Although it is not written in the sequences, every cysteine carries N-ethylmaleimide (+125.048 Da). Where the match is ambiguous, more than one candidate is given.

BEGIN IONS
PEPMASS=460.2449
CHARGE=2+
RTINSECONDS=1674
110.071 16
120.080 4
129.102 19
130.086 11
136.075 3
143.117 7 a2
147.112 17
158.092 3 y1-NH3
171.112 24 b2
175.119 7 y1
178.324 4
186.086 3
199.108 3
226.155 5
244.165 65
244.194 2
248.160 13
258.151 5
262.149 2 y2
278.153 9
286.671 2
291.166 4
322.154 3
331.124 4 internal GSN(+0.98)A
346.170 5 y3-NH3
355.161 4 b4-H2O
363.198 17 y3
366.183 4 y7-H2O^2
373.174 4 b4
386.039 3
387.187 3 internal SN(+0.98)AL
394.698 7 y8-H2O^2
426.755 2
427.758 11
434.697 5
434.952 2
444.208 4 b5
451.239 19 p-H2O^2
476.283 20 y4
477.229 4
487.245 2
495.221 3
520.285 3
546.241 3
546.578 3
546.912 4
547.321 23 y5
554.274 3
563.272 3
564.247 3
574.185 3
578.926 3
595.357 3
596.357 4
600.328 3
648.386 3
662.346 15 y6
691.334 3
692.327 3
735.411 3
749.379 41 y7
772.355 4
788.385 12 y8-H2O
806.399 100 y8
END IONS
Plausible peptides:
1. IGSN(+0.98)ALTSR (confident, 99%)
Mods: deamidation on N4; Molecular formula: C37H66N12O15; Error: -2.0 ppm; Cleavages seen: 8 of 8; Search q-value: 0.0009; Residues whose order the peaks leave open: none

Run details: Species listed for the study: Yarrowia lipolytica and Rhodotorula toruloides. Sample conditions: strain: IFO0880; material: cells; method: label-free data-dependent acquisition, Orbitrap Fusion Lumos. The peptides come from proteins digested with trypsin. Spectra were acquired by HCD fragmentation.